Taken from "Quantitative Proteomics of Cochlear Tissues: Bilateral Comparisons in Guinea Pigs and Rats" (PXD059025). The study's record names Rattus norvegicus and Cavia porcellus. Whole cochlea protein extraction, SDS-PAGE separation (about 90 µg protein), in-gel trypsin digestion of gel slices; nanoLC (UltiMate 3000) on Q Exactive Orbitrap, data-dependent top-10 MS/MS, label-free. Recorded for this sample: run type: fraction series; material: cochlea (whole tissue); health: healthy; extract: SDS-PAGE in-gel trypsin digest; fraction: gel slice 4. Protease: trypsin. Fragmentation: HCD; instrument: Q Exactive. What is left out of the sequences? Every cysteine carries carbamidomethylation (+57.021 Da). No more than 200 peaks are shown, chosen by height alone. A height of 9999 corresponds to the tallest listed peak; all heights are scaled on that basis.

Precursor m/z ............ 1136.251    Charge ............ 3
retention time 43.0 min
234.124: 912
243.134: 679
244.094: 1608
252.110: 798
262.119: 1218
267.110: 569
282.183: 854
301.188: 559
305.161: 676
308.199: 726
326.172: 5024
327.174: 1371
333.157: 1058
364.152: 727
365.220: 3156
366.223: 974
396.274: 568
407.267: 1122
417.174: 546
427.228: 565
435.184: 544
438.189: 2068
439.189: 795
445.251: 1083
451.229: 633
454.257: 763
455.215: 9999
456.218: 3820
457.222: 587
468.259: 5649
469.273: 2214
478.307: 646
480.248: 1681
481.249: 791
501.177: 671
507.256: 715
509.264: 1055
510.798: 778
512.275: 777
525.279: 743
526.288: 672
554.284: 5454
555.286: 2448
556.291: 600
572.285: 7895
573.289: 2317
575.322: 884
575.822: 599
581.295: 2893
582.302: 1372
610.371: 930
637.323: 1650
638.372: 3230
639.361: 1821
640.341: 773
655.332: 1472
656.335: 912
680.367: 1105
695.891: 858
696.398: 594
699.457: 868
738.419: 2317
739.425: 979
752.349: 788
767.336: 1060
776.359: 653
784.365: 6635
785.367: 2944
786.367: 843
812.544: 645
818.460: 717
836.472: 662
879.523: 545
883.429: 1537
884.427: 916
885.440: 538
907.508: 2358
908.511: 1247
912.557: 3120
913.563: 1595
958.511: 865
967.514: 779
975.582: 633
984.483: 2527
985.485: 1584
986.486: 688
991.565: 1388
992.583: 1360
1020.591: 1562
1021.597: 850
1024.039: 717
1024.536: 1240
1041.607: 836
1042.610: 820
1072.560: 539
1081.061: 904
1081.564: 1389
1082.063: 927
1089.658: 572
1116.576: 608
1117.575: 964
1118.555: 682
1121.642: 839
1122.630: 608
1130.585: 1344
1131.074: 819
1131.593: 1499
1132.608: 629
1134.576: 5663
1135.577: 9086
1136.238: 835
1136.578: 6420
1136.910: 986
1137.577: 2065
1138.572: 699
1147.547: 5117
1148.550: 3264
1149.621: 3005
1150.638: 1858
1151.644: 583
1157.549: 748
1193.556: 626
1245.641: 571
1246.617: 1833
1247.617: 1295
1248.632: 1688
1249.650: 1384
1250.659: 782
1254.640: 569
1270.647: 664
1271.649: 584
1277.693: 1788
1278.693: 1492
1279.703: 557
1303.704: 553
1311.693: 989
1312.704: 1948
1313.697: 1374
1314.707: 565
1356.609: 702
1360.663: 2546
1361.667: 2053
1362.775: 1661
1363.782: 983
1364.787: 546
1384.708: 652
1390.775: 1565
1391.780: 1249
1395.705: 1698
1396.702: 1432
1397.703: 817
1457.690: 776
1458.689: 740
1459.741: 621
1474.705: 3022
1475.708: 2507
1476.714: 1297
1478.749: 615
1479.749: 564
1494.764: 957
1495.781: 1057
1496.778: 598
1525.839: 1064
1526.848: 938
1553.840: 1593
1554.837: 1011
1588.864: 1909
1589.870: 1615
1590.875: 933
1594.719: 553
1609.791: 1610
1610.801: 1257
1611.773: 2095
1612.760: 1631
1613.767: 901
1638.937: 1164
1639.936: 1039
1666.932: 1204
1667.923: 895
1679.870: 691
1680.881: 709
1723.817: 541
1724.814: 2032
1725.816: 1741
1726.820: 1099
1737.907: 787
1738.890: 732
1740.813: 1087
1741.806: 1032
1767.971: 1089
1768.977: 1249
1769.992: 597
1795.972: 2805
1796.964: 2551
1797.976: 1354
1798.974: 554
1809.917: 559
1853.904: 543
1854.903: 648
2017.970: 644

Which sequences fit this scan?
RVPDGLPTALEQLYLEHNNVYTVPDSYFR
Estimated confidence: 99%

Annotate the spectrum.
  243.134 y3^2+ +YFR
  572.285 y4 +S
  784.365 y6 +PD
  883.429 y7 +V
  984.483 y8 +T
  1147.547 y9 +Y
  1246.617 y10 +V
  1360.663 y11 +N
  1474.705 y12 +N
  1611.773 y13 +H
  1740.813 y14 +E
  1853.904 y15 +L
  468.259 b4
  525.279 b5 +G
  638.372 b6 +L
  836.472 b8 +PT
  907.508 b9 +A
  454.257 b9^2+
  1020.591 b10 +L
  510.798 b10^2+
  1149.621 b11 +E
  575.322 b11^2+
  1277.693 b12 +Q
  1390.775 b13 +L
  695.891 b13^2+
  1553.840 b14 +Y
  1666.932 b15 +L
  1795.972 b16 +E
  1024.039 b18^2+ +HN
  1081.061 b19^2+ +N
  1130.585 b20^2+ +V
  305.161 y2-17
  767.336 y6-17
  1457.690 y12-17
  451.229 b4-17
  818.460 b8-18
  445.251 b9-18^2+
  958.511 b17-17^2+
  1072.560 b19-17^2+
  610.371 a6
  1121.642 a11
  1362.775 a13
  1525.839 a14
  1638.937 a15
  1767.971 a16
  252.110 internal HN
  267.110 internal EH
  480.248 internal PDGLP
  512.275 internal PTALE
  581.295 internal PDGLPT
  481.249 internal PDGLP iso1
  573.289 y4 iso1
  575.822 b11^2+ iso1
  582.302 internal PDGLPT iso1
  696.398 b13^2+ iso1
  785.367 y6 iso1
  786.367 y6 iso2
  884.427 y7 iso1
  908.511 b9 iso1
  985.485 y8 iso1
  986.486 y8 iso2
  1021.597 b10 iso1
  1024.536 b18^2+ iso1
  1081.564 b19^2+ iso1
  1082.063 b19^2+ iso2
  1148.550 y9 iso1
  1247.617 y10 iso1
  1278.693 b12 iso1
  1279.703 b12 iso2
  1361.667 y11 iso1
  1363.782 a13 iso1
  1364.787 a13 iso2
  1391.780 b13 iso1
  1458.689 y12-17 iso1
  1475.708 y12 iso1
  1476.714 y12 iso2
  1526.848 a14 iso1
  1554.837 b14 iso1
  1639.936 a15 iso1
  1667.923 b15 iso1
  1741.806 y14 iso1
  1768.977 a16 iso1
  1769.992 a16 iso2
  1796.964 b16 iso1
  1797.976 b16 iso2
  1798.974 b16 iso3
  1854.903 y15 iso1

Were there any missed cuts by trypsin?
The count is 1, after R1.

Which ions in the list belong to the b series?
b4, b5, b6, b8, b9, b10, b11, b12, b13, b14, b15, b16, b18, b19 and b20.

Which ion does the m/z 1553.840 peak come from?
The m/z 1553.840 peak is b14, meaning the first 14 residues (RVPDGLPTALEQLY), charge 1+.